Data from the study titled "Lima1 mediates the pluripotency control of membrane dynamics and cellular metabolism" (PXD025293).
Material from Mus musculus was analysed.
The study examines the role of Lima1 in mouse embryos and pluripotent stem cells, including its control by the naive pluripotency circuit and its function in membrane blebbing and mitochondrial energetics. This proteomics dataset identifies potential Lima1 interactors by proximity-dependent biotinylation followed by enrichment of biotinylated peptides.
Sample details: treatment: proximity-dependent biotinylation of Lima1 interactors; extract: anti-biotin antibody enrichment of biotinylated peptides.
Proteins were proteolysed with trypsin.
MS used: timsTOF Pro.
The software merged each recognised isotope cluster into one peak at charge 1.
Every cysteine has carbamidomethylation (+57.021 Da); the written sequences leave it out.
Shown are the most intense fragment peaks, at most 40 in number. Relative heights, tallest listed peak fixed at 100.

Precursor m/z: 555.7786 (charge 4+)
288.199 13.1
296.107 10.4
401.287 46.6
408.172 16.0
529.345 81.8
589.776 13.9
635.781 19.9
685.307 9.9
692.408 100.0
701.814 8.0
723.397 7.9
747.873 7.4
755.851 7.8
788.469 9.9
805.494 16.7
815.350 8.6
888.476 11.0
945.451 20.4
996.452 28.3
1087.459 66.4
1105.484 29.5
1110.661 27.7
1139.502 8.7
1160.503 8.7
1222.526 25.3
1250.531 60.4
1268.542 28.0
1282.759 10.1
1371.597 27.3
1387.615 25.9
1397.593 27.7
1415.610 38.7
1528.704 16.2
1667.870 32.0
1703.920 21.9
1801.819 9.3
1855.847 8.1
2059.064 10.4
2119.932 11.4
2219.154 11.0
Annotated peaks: y2+ +LR (288.20), y3+ +I (401.29), y4+ +Q (529.35), y5+ +Y (692.41), y6+ +L (805.49), b8+ (945.45), b9+ +C (1105.48), b10+ +Y (1268.54), b11+ +F (1415.61), b12+ +L (1528.70), y6-NH3+ (788.47), b7-NH3+ (815.35), b7-NH3++ (408.17), b9-H2O+ (1087.46), b10-H2O+ (1250.53), b11-H2O+ (1397.59), b12-H2O++ (755.85), b14-H2O+ (1801.82), a11+ (1387.62)
Candidate sequences:
1. QHLSNDHICYFLYQILR [99%]
Formula: C101H150N28O27S; Explained intensity: 66%; Cleavages seen: 8 of 16; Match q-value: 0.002; Specificity: one end was not made by the enzyme; Residues the ladder does not order: Q1-I8, L16-R17